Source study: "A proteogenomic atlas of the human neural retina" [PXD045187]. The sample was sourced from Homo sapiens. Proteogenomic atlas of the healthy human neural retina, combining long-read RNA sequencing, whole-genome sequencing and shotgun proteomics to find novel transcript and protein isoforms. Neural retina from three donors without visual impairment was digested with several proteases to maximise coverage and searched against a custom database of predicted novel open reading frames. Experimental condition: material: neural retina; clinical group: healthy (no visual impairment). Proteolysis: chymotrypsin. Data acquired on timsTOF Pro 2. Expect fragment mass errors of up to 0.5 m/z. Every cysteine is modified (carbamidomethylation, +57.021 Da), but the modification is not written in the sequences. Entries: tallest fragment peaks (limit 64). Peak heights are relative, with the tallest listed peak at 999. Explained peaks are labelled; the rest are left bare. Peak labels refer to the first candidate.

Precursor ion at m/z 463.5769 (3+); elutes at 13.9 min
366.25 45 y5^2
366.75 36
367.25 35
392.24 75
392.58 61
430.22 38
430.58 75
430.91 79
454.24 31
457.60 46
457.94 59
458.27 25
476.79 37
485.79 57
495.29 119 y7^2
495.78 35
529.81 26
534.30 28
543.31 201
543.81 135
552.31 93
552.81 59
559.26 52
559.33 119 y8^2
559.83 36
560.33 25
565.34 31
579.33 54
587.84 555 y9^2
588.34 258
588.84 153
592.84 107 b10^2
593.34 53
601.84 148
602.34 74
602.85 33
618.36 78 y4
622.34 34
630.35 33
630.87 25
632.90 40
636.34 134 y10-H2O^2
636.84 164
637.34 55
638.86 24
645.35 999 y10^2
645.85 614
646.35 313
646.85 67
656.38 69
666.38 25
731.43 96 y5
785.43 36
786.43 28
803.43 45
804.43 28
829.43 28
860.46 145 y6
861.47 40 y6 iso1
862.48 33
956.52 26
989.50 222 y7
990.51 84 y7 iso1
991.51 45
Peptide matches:
1. VDGKEEIRKEW 99%
Bonds covered: 8 of 10 | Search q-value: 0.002 | Source protein: Fas apoptotic inhibitory molecule 1 (FAIM, Q9NVQ4)